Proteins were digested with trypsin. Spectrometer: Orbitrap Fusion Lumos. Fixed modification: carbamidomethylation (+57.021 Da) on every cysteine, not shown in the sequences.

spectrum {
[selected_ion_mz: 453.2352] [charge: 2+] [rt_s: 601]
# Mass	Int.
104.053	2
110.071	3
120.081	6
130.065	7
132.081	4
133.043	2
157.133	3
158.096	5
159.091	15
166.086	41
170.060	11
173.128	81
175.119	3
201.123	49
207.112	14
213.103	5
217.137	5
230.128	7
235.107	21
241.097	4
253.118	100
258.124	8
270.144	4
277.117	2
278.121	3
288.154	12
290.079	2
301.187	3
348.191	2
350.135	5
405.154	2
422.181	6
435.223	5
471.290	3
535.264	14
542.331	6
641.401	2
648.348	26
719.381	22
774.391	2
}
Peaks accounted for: y1 +R = 175.119; y3 +SC = 422.181; y4 +L = 535.264; y5 +L = 648.348; y6 +A = 719.381; b2 +WA = 258.124; y3-NH3 = 405.154; a2 = 230.128; Imm-C(cam) = 133.043; Imm-W = 159.091
Candidate peptides:
1. WALLSCR - 99%
Modified residues: only the fixed ones
Chemical formula: C40H64N12O10S
Monoisotopic mass: 904.4589 Da
Error: -3.4 ppm
Matched intensity: 20%
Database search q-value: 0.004
Order taken from the database: S5-C6